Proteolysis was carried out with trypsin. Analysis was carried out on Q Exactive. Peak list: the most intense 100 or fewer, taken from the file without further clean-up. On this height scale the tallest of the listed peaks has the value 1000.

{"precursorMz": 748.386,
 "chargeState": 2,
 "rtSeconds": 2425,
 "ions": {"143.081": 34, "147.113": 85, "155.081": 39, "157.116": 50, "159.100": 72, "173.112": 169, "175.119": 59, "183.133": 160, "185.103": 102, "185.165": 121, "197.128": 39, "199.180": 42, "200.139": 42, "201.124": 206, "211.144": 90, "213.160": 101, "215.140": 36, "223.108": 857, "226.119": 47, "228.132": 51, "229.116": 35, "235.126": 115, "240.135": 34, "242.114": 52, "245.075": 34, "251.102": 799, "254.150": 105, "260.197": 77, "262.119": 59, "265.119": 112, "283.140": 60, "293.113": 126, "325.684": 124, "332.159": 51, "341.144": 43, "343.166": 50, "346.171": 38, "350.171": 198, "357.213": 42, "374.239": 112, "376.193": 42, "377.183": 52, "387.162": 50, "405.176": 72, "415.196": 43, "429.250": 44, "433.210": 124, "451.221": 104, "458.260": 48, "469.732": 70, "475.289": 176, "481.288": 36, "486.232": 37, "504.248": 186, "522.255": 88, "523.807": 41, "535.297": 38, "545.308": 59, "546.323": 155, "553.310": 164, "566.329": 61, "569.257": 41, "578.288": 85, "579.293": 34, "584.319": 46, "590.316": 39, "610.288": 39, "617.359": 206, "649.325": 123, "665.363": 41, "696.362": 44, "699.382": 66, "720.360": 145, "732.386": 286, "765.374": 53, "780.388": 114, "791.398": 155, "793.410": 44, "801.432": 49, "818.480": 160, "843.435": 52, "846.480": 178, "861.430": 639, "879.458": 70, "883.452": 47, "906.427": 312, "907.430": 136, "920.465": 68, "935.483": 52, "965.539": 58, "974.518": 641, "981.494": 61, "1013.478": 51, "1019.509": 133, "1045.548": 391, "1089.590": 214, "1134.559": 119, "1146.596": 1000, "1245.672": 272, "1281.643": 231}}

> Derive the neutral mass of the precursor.
1494.757 Da = 2 × (m/z − 1.00728).

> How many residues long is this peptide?
Residue count: 14.

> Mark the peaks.
143.081 (internal AA); 147.113 (y1); 200.139 (internal NL-CO); 201.124 (internal VT); 223.108 (a2); 228.132 (internal NL); 245.075 (internal ED); 251.102 (b2); 260.197 (y2); 332.159 (b3-H2O); 350.171 (b3); 357.213 (y3-NH3); 374.239 (y3); 433.210 (b4-H2O); 451.221 (b4); 458.260 (y4-NH3); 475.289 (y4); 504.248 (b5-H2O); 522.255 (b5); 546.323 (y5); 617.359 (y6); 696.362 (y13-NH3++); 732.386 (y7); 861.430 (y8); 974.518 (y9); 1045.548 (y10); 1146.596 (y11); 1245.672 (y12)

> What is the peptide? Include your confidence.
SYVTAIEDAATNLK
How sure: 99%

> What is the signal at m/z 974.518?
m/z 974.518 is labelled y9, which refers to the last 9 residues (IEDAATNLK), charge 1+.

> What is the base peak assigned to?
m/z 1146.596 is assigned as y11, that is, the last 11 residues (TAIEDAATNLK), charge 1+.

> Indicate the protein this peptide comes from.
Protein SWOLLEN 1 (SWO1, F4JP43), residues 742 to 755 (other genes whose proteins hold it: 5).